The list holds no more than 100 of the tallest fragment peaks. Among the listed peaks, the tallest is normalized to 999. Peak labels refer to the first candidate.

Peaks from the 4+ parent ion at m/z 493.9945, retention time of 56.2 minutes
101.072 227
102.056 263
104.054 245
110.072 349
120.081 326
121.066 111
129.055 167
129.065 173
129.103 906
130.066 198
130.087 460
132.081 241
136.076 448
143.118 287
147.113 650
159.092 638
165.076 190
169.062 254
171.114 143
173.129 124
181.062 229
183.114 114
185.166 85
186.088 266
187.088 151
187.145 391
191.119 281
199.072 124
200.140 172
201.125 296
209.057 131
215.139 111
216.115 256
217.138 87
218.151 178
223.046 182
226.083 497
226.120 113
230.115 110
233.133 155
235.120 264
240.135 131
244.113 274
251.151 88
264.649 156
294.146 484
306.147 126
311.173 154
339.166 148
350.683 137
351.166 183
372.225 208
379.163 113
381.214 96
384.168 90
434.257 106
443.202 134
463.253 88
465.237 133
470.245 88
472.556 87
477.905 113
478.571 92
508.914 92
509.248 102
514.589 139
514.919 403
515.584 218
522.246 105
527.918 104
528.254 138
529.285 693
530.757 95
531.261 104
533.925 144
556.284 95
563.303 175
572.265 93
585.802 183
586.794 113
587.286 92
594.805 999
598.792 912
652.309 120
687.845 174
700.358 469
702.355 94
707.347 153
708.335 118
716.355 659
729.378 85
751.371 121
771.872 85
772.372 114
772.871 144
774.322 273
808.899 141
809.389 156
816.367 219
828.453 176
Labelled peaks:
101.072,immonium Q
102.056,a1
104.054,immonium M
110.072,immonium H
129.103,y1-H2O
130.087,y1-NH3
147.113,y1
159.092,immonium W
226.083,b2-H2O
339.166,b3-H2O
350.683,y5 2+
434.257,y3
470.245,y7-NH3 2+
477.905,y11 3+
529.285,y8 2+
563.303,y4
585.802,y9-H2O 2+
594.805,y9 2+
687.845,y10 2+
700.358,y5
707.347,y11-H2O 2+
716.355,y11 2+
771.872,y12-NH3 2+
772.372,y12-NH3 2+ 13C
772.871,y12-NH3 2+ 13C2
808.899,y13 2+
828.453,y6
Match: ENLGQGWMTQKHERMK - very strong
Modified residues: none
Chemical formula: C83H133N27O25S2
Monoisotopic mass: 1971.9407 Da
Intensity explained: 41%
Bonds covered: 10 of 15
Observed mass: 1971.949 Da
Order taken from the database: E1-L3, G4-Q5, T9-Q10, R14-M15

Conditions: Sample source (organism): Homo sapiens. Recorded for this sample: method: Q Exactive, LC-MS/MS. Digestion: trypsin. MS/MS fragmentation: HCD.